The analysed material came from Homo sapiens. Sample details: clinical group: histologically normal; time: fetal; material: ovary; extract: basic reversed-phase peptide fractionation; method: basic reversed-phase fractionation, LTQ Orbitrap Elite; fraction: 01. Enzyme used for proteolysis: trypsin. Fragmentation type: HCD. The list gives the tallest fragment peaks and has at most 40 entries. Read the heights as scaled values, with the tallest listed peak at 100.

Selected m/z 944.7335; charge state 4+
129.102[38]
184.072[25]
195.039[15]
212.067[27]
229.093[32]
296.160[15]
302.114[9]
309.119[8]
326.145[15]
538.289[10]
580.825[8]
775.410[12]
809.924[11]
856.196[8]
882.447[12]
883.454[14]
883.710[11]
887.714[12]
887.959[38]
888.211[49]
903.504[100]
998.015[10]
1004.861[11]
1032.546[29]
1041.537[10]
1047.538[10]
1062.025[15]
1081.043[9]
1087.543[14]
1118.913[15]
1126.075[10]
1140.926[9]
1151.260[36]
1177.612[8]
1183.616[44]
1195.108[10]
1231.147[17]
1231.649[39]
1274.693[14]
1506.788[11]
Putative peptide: NNPPTLEGNYSKPLKEFVEAC[Carbamidomethyl]LNKEPSFRPTAK, 90%
PTMs: carbamidomethylation on C21; Formula: C168H263N45O52S; Monoisotopic mass: 3774.9039 Da; Bonds covered: 10 of 32; Source protein: Serine/threonine-protein kinase 24 (STK24, Q9Y6E0); Protein positions: 246-278; Measured neutral mass: 3774.905 Da; Order taken from the database: P4-K12, P13-L14, E16-E19, A20-L22, P26-K33
Interpreted peaks: y1-H2O+ = 129.102, b2-NH3+ = 212.067, b2+ = 229.093, int. PPT = 296.160, b3-NH3+ = 309.119, b3+ = 326.145, int. PPTLE = 538.289, y10++ = 580.825, y14++ = 809.924, y31++++ = 887.714, y31++++ M+1 = 887.959, y31++++ M+2 = 888.211, y8+ = 903.504, y9+ = 1032.546, y18++ = 1062.025, y19++ = 1126.075, y21++ = 1231.147, y21++ M+1 = 1231.649, y11+ = 1274.693